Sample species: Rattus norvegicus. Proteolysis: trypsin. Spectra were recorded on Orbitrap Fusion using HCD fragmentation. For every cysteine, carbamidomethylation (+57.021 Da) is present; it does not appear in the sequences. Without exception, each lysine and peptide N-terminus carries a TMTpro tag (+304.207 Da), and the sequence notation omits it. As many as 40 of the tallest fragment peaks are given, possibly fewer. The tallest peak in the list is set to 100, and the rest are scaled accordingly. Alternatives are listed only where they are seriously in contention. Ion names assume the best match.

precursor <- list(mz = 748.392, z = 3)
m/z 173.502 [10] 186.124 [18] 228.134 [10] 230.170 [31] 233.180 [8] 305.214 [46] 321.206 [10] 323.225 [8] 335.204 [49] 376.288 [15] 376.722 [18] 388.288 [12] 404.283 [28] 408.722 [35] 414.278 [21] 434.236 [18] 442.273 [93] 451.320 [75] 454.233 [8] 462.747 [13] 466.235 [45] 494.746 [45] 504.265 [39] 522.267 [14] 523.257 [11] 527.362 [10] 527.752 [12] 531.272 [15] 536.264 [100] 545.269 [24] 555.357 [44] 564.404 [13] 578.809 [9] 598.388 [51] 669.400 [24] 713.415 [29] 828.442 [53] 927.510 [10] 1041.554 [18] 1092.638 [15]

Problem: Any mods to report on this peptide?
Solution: Yes. To report: oxidation on M4.

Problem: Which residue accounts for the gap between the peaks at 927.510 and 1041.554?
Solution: The gap is 114.044, which matches asparagine (N), residue mass 114.043.

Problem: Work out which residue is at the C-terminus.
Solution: K, lysine.

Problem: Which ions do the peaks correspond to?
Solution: y1 +K 451.320, y2 +F 598.388, y3 +D 713.415, y4 +D 828.442, y5 +V 927.510, y6 +N 1041.554, b1 +H 442.273, b2 +I 555.357, b3 +N 669.400, b3++ 335.204, b4++ +M(+15.99) 408.722, b5++ +D 466.235, b6++ +G 494.746, b7++ +T 545.269, b7-H2O++ 536.264, a1 414.278, a2 527.362, int IN 228.134, whole tag 305.214

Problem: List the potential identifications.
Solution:
  HINM(+15.99)DGTINVDDFK 0.99

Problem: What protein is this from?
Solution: U5 small nuclear ribonucleoprotein 200 kDa helicase (Snrnp200, F1LNJ2), residues 524 to 537 (not unique: other genes encoding it, 1).

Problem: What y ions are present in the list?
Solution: y1, y2, y3, y4, y5 and y6.